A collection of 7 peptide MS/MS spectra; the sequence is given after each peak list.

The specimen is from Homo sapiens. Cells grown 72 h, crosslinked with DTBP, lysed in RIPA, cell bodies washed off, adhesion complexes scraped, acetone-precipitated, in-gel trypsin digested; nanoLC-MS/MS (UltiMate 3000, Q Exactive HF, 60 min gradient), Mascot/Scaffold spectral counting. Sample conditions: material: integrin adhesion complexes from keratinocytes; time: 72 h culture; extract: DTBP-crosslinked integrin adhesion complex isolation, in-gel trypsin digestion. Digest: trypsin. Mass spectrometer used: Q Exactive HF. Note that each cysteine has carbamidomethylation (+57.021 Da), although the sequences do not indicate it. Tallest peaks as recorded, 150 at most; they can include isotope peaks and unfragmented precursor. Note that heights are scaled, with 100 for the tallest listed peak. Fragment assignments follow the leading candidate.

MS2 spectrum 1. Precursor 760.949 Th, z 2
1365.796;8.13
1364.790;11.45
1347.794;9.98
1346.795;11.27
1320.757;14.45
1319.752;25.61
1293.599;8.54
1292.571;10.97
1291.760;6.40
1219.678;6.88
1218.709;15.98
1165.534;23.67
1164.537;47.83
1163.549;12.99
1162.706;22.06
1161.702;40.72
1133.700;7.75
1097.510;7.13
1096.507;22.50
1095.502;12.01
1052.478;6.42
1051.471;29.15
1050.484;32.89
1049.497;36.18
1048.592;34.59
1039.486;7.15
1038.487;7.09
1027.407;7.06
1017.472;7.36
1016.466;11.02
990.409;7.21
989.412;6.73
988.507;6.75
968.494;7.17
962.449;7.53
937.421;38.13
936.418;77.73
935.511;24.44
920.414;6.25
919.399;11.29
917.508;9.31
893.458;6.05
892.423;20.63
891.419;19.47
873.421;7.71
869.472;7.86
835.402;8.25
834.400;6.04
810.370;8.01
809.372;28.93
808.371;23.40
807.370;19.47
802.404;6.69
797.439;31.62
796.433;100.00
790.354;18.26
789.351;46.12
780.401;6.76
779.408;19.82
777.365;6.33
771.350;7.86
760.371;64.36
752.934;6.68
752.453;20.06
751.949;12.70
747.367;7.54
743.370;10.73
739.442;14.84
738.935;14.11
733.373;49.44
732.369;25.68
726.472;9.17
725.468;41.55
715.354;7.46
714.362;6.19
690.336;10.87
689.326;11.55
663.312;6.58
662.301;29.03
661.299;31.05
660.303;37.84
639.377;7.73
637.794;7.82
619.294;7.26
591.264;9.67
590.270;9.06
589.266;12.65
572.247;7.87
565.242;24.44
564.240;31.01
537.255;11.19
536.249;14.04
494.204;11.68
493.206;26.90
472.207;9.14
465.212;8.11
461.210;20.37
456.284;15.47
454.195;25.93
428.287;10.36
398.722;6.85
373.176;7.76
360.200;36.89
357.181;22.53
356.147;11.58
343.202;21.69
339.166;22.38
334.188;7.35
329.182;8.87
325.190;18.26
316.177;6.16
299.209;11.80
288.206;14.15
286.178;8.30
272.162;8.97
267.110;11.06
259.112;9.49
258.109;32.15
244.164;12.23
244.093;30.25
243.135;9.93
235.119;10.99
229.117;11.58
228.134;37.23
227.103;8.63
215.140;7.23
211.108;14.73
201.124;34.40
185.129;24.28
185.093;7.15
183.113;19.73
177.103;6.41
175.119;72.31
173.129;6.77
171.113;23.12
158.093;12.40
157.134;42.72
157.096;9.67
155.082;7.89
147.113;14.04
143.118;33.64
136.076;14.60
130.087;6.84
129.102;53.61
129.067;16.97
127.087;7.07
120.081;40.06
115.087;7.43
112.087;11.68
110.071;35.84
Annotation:
  175.119 y1
  360.200 y3
  796.433 y7
  398.722 y7++
  185.129 b2
  286.178 b3
  343.202 b4
  456.284 b5
  725.468 b7
  1161.702 b11
  158.093 y1-NH3
  779.408 y7-NH3
  935.511 y8-NH3
  1048.592 y9-NH3
  1218.709 y11-NH3
  1319.752 y12-NH3
  325.190 b4-H2O
  157.134 a2
  428.287 a5
  1133.700 a11
  751.949 p-H2O++
  272.162 internal ITG
  112.087 Imm-R-NH3
  726.472 b7 isotope
  752.453 p-H2O++ isotope
  797.439 y7 isotope
  1162.706 b11 isotope
  1320.757 y12-NH3 isotope
Candidates, best first:
  AITGILRPPLEQGR [near certain]
PTMs: none
Formula: C67H117N21O19
Theoretical neutral mass: 1519.8835 Da
Bond coverage: 7 of 13

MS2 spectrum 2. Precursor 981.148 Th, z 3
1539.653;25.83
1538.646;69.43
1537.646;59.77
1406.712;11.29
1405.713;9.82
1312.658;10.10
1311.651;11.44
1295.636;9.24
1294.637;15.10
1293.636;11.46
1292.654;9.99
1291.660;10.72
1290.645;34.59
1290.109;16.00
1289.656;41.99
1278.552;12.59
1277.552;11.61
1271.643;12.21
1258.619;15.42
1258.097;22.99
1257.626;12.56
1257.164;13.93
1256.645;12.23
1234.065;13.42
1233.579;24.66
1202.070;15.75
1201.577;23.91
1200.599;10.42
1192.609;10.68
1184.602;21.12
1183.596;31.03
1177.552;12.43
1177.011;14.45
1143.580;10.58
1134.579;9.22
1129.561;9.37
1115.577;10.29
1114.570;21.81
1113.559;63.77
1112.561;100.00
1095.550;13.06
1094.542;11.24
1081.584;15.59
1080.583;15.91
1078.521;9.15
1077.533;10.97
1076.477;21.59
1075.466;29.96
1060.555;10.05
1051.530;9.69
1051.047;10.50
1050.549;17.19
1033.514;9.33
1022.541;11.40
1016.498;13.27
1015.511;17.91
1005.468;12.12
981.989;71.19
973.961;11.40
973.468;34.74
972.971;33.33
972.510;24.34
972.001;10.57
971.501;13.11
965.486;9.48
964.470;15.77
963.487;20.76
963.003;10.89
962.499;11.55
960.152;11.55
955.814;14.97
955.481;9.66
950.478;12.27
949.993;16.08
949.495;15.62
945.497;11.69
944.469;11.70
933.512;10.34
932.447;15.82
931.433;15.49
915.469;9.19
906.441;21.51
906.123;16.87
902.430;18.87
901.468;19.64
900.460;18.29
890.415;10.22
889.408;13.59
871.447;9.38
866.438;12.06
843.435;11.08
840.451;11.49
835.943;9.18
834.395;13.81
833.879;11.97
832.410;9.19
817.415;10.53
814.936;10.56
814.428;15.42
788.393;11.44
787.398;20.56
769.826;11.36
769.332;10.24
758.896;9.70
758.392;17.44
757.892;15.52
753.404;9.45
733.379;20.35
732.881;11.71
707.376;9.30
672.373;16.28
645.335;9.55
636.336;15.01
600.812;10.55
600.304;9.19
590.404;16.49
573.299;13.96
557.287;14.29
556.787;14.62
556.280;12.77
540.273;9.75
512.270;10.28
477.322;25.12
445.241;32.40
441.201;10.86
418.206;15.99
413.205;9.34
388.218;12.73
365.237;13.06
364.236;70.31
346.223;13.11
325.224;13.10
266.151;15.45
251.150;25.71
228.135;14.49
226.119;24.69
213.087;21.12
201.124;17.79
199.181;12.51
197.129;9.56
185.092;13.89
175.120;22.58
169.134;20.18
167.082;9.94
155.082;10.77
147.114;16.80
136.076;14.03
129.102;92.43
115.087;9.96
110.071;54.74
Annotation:
  175.120 y1
  418.206 y3
  889.408 y8
  1075.466 y10
  1537.646 y14
  769.332 y14++
  931.433 y17++
  364.236 b3
  477.322 b4
  590.404 b5
  1080.583 b9
  962.499 b17++
  346.223 b3-H2O
  199.181 a2
  228.135 internal GGI
  325.224 internal PVK
  672.373 internal PVKPYS
  110.071 Imm-H
  136.076 Imm-Y
  365.237 b3 isotope
  890.415 y8 isotope
  963.003 b17++ isotope
  1076.477 y10 isotope
  1081.584 b9 isotope
  1538.646 y14 isotope
  1539.653 y14 2nd isotope
Candidates, best first:
  LLHLLLDDM(+15.99)PVKPYSDGEGGIEDENR [very likely]
PTMs: oxidation on M9
Formula: C127H201N33O45S
Theoretical neutral mass: 2940.4175 Da
Bond coverage: 10 of 25

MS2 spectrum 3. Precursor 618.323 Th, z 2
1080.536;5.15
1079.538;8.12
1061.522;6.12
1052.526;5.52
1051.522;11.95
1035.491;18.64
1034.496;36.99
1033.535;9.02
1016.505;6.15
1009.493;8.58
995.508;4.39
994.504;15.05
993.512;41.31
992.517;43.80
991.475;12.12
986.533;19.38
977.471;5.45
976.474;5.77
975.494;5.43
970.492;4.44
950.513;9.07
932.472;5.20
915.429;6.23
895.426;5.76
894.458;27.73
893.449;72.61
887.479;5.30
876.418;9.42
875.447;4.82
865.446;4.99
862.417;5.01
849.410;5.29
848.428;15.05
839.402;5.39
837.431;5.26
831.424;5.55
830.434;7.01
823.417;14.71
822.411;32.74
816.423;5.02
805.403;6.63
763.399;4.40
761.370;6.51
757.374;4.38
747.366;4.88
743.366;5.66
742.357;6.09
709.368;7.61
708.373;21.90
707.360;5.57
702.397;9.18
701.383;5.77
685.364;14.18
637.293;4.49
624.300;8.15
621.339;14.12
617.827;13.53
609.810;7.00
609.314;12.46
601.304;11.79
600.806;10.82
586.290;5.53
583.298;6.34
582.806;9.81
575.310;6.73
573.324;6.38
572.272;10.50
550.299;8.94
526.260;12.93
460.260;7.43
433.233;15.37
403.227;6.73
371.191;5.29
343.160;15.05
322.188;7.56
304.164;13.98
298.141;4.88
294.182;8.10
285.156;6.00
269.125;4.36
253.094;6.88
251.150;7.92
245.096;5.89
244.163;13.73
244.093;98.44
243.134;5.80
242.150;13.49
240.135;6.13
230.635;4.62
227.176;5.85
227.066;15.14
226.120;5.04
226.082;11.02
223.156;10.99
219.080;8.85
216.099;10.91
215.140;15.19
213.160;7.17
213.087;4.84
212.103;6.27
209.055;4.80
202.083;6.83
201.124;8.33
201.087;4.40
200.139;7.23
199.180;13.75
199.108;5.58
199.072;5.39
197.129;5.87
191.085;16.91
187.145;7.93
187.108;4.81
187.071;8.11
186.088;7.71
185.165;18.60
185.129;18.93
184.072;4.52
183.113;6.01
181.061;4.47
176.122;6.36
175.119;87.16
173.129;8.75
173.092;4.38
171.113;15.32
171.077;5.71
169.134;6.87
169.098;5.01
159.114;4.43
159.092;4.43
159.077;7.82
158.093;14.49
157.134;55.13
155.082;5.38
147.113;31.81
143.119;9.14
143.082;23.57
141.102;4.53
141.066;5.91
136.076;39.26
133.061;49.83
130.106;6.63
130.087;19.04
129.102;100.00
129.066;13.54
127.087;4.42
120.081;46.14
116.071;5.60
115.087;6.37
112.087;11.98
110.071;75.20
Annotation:
  175.119 y1
  304.164 y2
  460.260 y3
  702.397 y5
  865.446 y6
  433.233 y6++
  1051.522 y8
  526.260 y8++
  582.806 y9++
  185.129 b2
  242.150 b3
  371.191 b4
  932.472 b8
  1061.522 b9
  158.093 y1-NH3
  572.272 y4-NH3
  685.364 y5-NH3
  848.428 y6-NH3
  976.474 y7-H2O
  1034.496 y8-NH3
  157.134 a2
  1033.535 a9
  609.314 p-H2O++
  112.087 Imm-R-NH3
  136.076 Imm-Y
  176.122 y1 isotope
  977.471 y7-H2O isotope
  1035.491 y8-NH3 isotope
  1052.526 y8 isotope
Candidates, best first:
  ALGEYLERER [near certain]
PTMs: none
Formula: C53H86N16O18
Theoretical neutral mass: 1234.6306 Da
Bond coverage: 8 of 9

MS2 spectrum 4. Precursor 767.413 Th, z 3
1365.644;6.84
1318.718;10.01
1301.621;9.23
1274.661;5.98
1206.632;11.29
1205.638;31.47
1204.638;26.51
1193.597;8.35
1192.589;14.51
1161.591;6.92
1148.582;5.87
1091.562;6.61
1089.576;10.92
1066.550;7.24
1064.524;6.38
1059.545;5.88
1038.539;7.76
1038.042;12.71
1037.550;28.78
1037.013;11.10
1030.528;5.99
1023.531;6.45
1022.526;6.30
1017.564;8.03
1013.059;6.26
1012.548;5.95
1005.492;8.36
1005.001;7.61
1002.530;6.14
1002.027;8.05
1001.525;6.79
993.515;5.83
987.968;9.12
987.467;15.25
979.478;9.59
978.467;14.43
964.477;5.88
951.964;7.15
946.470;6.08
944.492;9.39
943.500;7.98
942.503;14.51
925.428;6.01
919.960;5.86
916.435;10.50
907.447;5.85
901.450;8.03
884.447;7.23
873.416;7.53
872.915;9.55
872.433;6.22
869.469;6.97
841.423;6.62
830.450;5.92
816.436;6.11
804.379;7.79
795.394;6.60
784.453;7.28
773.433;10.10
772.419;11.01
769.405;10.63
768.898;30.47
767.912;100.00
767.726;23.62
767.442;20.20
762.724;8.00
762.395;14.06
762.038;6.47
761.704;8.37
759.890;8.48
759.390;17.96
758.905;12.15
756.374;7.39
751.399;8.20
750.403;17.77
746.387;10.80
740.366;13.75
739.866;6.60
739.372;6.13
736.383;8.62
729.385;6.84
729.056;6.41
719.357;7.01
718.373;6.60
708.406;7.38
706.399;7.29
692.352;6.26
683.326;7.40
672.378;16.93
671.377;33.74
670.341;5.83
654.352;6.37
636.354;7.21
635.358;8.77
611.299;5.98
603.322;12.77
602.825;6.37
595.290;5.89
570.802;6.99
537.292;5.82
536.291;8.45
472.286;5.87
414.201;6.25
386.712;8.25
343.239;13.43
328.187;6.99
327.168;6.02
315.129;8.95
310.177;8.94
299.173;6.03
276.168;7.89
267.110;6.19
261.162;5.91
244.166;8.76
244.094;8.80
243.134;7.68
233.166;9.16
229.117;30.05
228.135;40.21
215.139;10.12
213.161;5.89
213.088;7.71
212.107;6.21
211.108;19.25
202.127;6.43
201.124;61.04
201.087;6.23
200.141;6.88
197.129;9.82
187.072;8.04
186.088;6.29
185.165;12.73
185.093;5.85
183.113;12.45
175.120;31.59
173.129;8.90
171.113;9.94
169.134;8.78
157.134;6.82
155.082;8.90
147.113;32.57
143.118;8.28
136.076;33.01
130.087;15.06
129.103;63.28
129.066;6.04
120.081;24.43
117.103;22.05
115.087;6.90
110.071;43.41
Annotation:
  147.113 y1
  671.377 y7
  784.453 y8
  1204.638 y12
  602.825 y12++
  830.450 y16++
  1001.525 y19++
  228.135 b2
  299.173 b3
  414.201 b4
  758.905 b14++
  129.103 y1-H2O
  130.087 y1-NH3
  654.352 y7-NH3
  1089.576 y11-H2O
  211.108 b2-NH3
  919.960 b17-NH3++
  200.141 a2
  186.088 internal GAG
  315.129 internal QAD
  110.071 Imm-H
  672.378 y7 isotope
  1002.027 y19++ isotope
  1002.530 y19++ 2nd isotope
  1205.638 y12 isotope
  1206.632 y12 2nd isotope
Candidates, best first:
  VQADQVDVKLPEGHLPEGAGLK [very likely]
PTMs: none
Formula: C101H166N28O33
Theoretical neutral mass: 2299.2172 Da
Bond coverage: 8 of 21

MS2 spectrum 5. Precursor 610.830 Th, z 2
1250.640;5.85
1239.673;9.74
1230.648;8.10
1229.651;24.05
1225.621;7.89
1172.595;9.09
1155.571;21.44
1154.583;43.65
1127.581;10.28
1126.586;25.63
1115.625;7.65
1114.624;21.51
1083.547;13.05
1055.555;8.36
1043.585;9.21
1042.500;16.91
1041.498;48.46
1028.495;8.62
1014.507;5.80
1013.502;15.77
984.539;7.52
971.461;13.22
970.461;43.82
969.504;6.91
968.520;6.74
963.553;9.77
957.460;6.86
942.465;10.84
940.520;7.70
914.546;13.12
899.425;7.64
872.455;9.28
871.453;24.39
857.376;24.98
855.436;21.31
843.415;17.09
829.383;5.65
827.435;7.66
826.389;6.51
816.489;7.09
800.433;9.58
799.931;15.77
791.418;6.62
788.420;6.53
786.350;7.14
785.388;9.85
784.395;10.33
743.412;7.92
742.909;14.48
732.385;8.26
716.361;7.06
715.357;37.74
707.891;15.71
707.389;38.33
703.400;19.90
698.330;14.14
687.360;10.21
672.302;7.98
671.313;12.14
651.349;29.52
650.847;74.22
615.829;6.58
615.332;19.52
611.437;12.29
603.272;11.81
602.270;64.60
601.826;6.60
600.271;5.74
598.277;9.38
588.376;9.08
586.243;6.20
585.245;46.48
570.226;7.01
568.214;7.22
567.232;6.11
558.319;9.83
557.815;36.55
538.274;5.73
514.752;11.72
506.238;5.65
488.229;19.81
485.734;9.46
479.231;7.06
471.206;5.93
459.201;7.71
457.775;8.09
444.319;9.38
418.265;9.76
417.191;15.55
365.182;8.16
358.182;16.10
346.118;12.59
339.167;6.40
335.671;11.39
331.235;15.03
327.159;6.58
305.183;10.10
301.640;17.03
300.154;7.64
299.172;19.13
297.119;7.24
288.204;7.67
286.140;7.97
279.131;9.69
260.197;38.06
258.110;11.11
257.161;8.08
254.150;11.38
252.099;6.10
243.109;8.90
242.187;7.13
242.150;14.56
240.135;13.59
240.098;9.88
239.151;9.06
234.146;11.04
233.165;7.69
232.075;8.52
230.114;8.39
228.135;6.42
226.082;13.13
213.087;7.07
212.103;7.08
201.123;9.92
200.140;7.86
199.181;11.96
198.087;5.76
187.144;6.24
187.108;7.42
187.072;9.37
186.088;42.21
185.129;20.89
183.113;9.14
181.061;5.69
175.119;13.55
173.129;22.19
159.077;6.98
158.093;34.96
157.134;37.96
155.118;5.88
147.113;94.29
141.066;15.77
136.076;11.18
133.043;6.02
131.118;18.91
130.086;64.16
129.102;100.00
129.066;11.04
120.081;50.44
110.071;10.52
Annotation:
  147.113 y1
  234.146 y2
  305.183 y3
  418.265 y4
  588.376 y6
  703.400 y7
  816.489 y8
  963.553 y9
  258.110 b2
  129.102 y1-H2O
  130.086 y1-NH3
  240.098 b2-H2O
  672.302 b6-H2O
  785.388 b7-H2O
  969.504 b9-H2O
  230.114 a2
  601.826 p-H2O++
  120.081 Imm-F
Candidates, best first:
  QEFIDGILASK [near certain]
PTMs: none
Formula: C55H89N13O18
Theoretical neutral mass: 1219.6449 Da
Bond coverage: 8 of 10

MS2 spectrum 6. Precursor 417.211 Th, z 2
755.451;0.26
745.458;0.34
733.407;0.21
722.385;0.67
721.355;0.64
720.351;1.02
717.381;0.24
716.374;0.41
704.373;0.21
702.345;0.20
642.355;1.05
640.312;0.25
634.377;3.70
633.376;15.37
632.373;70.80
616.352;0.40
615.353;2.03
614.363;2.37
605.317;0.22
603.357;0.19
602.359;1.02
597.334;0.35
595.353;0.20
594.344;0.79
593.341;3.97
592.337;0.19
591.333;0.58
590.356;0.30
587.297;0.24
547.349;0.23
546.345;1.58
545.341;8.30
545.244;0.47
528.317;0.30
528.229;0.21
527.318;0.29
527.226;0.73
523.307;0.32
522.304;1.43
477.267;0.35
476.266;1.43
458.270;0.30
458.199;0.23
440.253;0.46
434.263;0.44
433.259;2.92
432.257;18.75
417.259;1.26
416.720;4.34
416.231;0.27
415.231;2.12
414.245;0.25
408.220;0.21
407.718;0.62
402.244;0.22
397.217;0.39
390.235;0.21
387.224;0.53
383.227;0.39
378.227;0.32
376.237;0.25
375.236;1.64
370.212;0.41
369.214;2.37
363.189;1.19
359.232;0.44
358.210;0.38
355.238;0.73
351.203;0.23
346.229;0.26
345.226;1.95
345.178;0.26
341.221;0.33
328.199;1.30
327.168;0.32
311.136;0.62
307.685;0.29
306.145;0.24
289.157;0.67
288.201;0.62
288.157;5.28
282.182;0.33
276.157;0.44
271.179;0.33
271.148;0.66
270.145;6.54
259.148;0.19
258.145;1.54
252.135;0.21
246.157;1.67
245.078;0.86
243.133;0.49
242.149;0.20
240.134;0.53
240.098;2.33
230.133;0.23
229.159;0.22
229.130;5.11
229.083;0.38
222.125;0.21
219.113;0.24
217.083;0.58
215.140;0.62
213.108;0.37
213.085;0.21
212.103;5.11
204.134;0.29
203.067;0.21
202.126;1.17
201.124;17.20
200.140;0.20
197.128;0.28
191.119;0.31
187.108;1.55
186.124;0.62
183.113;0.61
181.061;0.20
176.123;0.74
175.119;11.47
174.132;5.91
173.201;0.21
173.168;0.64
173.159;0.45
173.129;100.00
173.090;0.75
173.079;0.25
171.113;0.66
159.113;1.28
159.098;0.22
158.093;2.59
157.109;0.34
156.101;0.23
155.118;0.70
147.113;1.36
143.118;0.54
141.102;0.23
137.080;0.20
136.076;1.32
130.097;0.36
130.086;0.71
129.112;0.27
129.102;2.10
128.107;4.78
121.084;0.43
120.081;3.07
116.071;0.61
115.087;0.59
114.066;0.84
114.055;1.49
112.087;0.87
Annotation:
  175.119 y1
  288.201 y2
  375.236 y3
  522.304 y4
  593.341 y5
  722.385 y6
  157.109 y1-H2O
  158.093 y1-NH3
  271.179 y2-NH3
  358.210 y3-NH3
  704.373 y6-H2O
  213.085 a2
  112.087 Imm-R-NH3
  120.081 Imm-F
  129.112 Imm-R
  121.084 Imm-F isotope
  176.123 y1 isotope
  376.237 y3 isotope
  523.307 y4 isotope
  594.344 y5 isotope
Candidates, best first:
  (-17.03)-QEAFSIR [very likely]
PTMs: cyclisation to pyroglutamate on the N-terminus
Formula: C37H56N10O12
Theoretical neutral mass: 832.4079 Da
Bond coverage: 6 of 6

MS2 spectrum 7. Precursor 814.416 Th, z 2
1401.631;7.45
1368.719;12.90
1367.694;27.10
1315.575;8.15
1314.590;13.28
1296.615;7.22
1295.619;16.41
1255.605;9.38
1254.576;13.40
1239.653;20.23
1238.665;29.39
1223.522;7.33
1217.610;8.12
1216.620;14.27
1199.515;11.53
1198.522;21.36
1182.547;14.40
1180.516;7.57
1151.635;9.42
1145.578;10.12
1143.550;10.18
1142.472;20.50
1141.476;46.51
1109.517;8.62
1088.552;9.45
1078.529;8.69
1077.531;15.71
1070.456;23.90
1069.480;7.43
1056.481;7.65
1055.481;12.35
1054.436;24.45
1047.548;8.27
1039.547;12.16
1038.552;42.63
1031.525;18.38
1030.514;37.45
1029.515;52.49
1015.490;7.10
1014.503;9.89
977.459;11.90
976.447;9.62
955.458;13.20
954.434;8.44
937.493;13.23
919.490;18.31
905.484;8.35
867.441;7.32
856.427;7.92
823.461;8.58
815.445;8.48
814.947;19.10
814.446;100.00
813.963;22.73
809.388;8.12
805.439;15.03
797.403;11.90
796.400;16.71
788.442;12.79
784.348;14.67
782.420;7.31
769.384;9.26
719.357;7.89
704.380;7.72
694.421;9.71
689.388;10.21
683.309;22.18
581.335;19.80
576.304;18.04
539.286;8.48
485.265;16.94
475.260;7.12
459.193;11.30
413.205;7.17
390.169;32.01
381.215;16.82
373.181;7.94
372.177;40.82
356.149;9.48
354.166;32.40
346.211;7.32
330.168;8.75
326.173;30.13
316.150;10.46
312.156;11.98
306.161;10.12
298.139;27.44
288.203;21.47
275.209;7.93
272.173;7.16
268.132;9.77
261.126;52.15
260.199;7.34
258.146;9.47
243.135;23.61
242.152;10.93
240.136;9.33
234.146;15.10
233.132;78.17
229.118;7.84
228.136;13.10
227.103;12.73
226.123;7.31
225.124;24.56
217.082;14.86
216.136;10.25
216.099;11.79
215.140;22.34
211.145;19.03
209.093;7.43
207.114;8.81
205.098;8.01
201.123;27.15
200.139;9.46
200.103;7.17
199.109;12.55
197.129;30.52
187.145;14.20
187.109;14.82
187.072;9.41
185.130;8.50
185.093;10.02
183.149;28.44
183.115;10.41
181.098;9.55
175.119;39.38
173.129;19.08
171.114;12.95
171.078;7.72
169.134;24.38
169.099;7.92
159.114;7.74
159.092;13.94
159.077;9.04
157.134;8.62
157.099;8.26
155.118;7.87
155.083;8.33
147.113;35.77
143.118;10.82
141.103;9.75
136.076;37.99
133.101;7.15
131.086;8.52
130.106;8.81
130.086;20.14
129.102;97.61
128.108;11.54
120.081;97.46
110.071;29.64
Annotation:
  147.113 y1
  234.146 y2
  381.215 y3
  581.335 y5
  694.421 y6
  823.461 y7
  937.493 y8
  1038.552 y9
  1151.635 y10
  1238.665 y11
  1367.694 y12
  261.126 b2
  390.169 b3
  129.102 y1-H2O
  130.086 y1-NH3
  216.136 y2-H2O
  805.439 y7-H2O
  919.490 y8-H2O
  197.129 b2-CH4SO
  326.173 b3-CH4SO
  413.205 b4-CH4SO
  459.193 b4-H2O
  1029.515 b9-H2O
  233.132 a2
  782.420 p-CH4SO++
  312.156 internal LES-H2O
  330.168 internal LES
  120.081 Imm-F
  130.106 y1-H2O isotope
  1030.514 b9-H2O isotope
  1031.525 b9-H2O 2nd isotope
  1039.547 y9 isotope
Candidates, best first:
  M(+15.99)LESITNELSLFSK [near certain]
PTMs: oxidation on M1
Formula: C71H118N16O25S
Theoretical neutral mass: 1626.8175 Da
Bond coverage: 11 of 13